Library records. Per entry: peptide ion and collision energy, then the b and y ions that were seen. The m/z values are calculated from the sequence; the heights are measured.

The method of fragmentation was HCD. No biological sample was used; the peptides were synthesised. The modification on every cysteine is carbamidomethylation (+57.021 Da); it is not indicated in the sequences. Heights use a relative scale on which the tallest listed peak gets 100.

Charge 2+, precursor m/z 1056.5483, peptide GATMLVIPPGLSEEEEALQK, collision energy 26
361.154, 3 b4 / 474.238, 12 b5 /
573.307, 42 b6 / 588.335, 1 y5 /
686.391, 32 b7 / 713.857, 19 y13(2+) /
770.399, 3 y14(2+) / 783.443, 2 b8 /
1062.495, 2 y9 / 1232.600, 3 y11 /
1329.653, 4 y12 / 1426.706, 100 y13 /
1539.790, 10 y14 / 1638.859, 2 y15

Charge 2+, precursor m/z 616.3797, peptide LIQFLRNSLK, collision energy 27
147.113, 40 y1 / 227.175, 40 b2 /
355.234, 20 b3 / 503.296, 100 y8(2+) /
559.838, 40 y9(2+) / 877.525, 60 y7 /
972.562, 20 b8 / 1005.584, 80 y8 /
1085.647, 60 b9

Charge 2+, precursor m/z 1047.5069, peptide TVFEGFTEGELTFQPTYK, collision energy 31
147.113, 4 y1 / 201.123, 35 b2 /
310.176, 13 y2 / 348.192, 11 b3 /
411.224, 6 y3 / 477.234, 4 b4 /
508.277, 100 y4 / 534.256, 5 b5 /
636.335, 10 y5 / 783.404, 15 y6 /
884.451, 22 y7 / 997.535, 15 y8 /
1126.578, 6 y9 / 1183.599, 31 y10 /
1312.642, 14 y11 / 1413.690, 23 y12 /
1560.758, 4 y13 / 1617.780, 14 y14 /
1746.822, 4 y15

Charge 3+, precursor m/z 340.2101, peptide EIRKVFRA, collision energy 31
246.156, 11 y2 / 388.748, 15 y6(2+) /
393.224, 100 y3 / 445.290, 15 y7(2+) /
492.293, 35 y4 / 527.330, 6 b4 /
620.388, 4 y5

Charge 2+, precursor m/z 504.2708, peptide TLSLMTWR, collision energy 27
175.119, 2 y1 / 215.139, 24 b2 /
302.171, 5 b3 / 361.198, 2 y2 /
462.246, 8 y3 / 593.286, 20 y4 /
706.370, 13 y5 / 793.403, 100 y6 /
906.487, 2 y7

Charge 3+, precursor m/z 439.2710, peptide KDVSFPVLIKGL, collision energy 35
132.102, 5 y1 / 189.123, 3 y2 /
244.129, 13 b2 / 272.197, 3 y5(2+) /
317.218, 79 y3 / 337.679, 1 b6(2+) /
343.198, 8 b3 / 370.257, 12 y7(2+) /
430.230, 14 b4 / 430.302, 22 y4 /
543.386, 31 y5 / 577.298, 100 b5 /
642.455, 9 y6 / 674.351, 3 b6 /
739.508, 3 y7 / 773.419, 5 b7